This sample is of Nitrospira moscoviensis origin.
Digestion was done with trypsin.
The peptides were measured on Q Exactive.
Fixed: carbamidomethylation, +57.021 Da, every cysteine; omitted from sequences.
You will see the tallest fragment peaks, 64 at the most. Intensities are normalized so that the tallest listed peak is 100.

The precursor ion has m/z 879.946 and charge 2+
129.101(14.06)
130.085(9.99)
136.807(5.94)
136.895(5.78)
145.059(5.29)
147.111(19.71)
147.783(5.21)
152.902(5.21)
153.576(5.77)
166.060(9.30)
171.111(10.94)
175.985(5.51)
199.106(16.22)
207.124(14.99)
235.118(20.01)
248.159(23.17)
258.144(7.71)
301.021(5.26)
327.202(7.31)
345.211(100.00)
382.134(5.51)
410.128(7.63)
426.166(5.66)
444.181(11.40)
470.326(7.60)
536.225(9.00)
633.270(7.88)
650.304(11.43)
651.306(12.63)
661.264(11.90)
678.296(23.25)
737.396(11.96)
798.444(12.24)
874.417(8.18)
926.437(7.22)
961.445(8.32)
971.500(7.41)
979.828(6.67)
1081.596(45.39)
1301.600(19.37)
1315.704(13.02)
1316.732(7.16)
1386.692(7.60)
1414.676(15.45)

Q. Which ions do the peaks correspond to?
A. 129.101 is y1-H2O, 130.085 is y1-NH3, 145.059 is b2, 147.111 is y1, 171.111 is int GL, 199.106 is int PT, 207.124 is int PH-CO, 235.118 is int PH, 248.159 is y2, 327.202 is y3-H2O, 345.211 is y3, 426.166 is b5-H2O, 444.181 is b5, 651.306 is b13^2, 661.264 is b7-NH3, 678.296 is b7, 798.444 is y7, 874.417 is b9, 961.445 is b10, 1081.596 is y10, 1301.600 is b13, 1315.704 is y12, 1414.676 is b14

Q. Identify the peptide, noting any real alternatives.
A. SGQGNPHPVSPWGLPTK
Assignment confidence: 0.99

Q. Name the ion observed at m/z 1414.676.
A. mz=1414.676; ion=b14; description=the first 14 residues (SGQGNPHPVSPWGL), charge 1+

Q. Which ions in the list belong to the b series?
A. b2, b5, b7, b9, b10, b13 and b14.

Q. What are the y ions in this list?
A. y1, y2, y3, y7, y10 and y12.

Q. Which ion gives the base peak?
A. m/z 345.211 is identified as y3, representing the last 3 residues (PTK), charge 1+.